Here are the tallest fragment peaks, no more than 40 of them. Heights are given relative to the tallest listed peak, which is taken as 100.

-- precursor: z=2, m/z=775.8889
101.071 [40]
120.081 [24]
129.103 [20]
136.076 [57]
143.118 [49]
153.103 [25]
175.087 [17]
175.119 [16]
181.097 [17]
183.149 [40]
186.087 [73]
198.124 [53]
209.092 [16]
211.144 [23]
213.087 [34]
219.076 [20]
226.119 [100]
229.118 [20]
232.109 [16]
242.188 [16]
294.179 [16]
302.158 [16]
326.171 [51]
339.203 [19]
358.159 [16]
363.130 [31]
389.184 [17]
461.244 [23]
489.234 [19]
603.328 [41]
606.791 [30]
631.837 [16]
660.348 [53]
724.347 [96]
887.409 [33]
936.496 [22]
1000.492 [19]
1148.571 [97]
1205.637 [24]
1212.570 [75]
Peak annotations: y1 (175.119), y6 (724.347), y7 (887.409), y8 (1000.492), y10 (1212.570), y10^2+ (606.791), b2 (226.119), b3 (339.203), y6-CH4SO (660.348), y8-CH4SO (936.496), y10-CH4SO (1148.571), a1 (101.071), a2 (198.124), internal PL-CO (183.149), internal PL (211.144), internal PD (213.087), internal DL (229.118), internal LPD (326.171), internal PDLY (489.234), imm F (120.081), imm Y (136.076)
Top candidate: [Carbamidomethyl]-APLPDLYPFGTM[Oxidation]R 65%
Precursor neutral mass: 1549.763 Da

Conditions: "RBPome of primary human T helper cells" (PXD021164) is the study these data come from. Sample from Homo sapiens. The sample: material: CD4+ T helper cells (TH0 culture); treatment: UV crosslinking; extract: oligo-dT RNA interactome capture eluate, RNase treated. Protease: trypsin. Instrument = Q Exactive HF; fragmentation = HCD.